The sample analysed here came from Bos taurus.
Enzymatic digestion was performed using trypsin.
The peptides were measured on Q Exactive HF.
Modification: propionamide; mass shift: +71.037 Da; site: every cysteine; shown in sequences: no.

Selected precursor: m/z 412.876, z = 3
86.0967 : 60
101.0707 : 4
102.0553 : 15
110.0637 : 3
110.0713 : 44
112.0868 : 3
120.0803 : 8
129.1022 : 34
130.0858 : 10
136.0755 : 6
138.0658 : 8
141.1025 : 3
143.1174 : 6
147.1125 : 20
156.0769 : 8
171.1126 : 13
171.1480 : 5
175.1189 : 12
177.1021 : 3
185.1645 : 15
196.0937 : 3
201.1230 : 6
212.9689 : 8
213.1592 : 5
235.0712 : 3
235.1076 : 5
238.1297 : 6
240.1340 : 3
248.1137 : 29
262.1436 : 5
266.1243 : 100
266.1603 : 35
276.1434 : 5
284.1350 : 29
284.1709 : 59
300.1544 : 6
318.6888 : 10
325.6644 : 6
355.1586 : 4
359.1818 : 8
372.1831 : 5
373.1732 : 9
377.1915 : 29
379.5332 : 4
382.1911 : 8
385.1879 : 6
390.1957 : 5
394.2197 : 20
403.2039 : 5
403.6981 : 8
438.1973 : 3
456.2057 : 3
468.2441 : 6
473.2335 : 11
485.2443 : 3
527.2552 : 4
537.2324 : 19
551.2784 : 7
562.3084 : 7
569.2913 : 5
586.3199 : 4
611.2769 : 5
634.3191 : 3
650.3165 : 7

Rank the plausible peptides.
EKDLTLM(+15.99)QDK (99%)

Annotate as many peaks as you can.
86.0967 = imm. L/I, 101.0707 = imm. Q, 102.0553 = a1, 129.1022 = y1-H2O, 130.0858 = y1-NH3, 147.1125 = y1, 240.1340 = b2-H2O, 262.1436 = y2, 325.6644 = y5^2, 355.1586 = b3-H2O, 372.1831 = y3-H2O, 373.1732 = b3, 390.1957 = y3, 468.2441 = b4-H2O, 473.2335 = y4-CH4SO, 537.2324 = y4, 569.2913 = b5-H2O, 586.3199 = y5-CH4SO, 650.3165 = y5

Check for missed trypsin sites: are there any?
1: after K2.